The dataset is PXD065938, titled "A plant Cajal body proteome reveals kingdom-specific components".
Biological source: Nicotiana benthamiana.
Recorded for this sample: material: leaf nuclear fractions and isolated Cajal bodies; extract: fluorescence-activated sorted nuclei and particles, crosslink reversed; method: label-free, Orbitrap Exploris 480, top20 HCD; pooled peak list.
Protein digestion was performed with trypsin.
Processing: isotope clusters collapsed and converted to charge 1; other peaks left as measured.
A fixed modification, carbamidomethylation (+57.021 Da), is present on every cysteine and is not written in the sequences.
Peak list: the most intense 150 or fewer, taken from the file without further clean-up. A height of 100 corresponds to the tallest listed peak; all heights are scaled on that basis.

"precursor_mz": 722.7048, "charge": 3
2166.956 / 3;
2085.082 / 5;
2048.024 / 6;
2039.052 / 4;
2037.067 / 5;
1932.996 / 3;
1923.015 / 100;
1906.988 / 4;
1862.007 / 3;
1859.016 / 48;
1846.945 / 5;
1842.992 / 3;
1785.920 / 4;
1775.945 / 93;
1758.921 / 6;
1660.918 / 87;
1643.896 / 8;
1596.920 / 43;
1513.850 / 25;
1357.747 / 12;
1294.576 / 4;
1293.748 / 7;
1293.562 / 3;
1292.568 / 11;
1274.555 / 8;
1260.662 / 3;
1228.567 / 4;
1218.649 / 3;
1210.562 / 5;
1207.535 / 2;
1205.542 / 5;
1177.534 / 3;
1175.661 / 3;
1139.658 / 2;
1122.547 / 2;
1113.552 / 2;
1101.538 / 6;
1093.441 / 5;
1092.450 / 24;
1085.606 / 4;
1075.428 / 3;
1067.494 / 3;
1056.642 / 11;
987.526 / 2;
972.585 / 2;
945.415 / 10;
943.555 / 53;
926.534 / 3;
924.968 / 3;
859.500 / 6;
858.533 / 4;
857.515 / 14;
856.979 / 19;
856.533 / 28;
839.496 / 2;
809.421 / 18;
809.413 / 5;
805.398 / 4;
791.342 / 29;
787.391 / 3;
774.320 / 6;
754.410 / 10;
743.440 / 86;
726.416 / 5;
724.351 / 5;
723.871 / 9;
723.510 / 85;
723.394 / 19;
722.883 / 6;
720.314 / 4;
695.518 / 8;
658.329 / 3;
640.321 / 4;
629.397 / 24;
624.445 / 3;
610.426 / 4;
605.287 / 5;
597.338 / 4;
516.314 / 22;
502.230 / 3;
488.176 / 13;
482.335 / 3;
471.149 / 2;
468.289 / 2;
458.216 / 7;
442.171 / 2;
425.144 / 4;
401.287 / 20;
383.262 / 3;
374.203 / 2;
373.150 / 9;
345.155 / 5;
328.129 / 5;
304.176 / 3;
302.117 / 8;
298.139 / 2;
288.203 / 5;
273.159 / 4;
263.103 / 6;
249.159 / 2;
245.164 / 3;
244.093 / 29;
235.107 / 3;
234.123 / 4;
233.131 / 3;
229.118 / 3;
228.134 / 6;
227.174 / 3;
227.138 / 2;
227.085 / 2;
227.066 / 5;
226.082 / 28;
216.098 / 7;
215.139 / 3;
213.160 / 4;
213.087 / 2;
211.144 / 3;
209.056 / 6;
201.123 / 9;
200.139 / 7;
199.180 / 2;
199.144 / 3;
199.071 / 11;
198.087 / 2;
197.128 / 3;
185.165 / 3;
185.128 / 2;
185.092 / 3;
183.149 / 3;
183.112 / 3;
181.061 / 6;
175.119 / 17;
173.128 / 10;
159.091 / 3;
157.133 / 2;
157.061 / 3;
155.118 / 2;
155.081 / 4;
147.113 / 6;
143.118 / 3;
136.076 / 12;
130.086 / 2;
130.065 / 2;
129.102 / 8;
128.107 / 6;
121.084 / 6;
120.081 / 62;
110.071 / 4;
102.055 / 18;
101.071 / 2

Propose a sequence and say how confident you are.
ENFDFRPGM(ox)ISINLDLLR [almost certain]

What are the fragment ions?
1923.015 → y16
1775.945 → y15
1660.918 → y14
743.440 → y6
120.081 → imm(F)
943.555 → y8
1859.016 → y16-CH4SO
1596.920 → y14-CH4SO
791.342 → b6-H2O
244.093 → b2
226.082 → b2-H2O
1513.850 → y13
1092.450 → b9-H2O
629.397 → y5
516.314 → y4
401.287 → y3
102.055 → a1
175.119 → y1
488.176 → b4-H2O
1357.747 → y12
1056.642 → y9
1292.568 → b11-H2O
173.128 → int(IS-CO)
945.415 → b8-H2O
373.150 → b3-H2O
201.123 → int(IS)
1643.896 → y14-NH3
302.117 → int(PGM(ox))
458.216 → int(RPGM(ox))
1293.748 → y12-CH4SO
200.139 → int(IN-CO)
216.098 → a2
228.134 → int(IN)
1758.921 → y15-NH3
263.103 → int(FD)
121.084 → imm(F) 13C
1205.542 → b10-H2O
726.416 → y6-NH3
227.066 → b2-NH3
2037.067 → y17
288.203 → y2
155.081 → int(PG)
1294.576 → b11-H2O 13C2
926.534 → y8-NH3
502.230 → int(PGM(ox)IS)
1293.562 → b11-H2O 13C
229.118 → int(LD)
235.107 → int(FD-CO)
304.176 → int(FR)
227.174 → int(LL)
183.112 → int(IS-H2O)
227.085 → b2-H2O 13C
199.180 → int(LL-CO)
839.496 → y7-NH3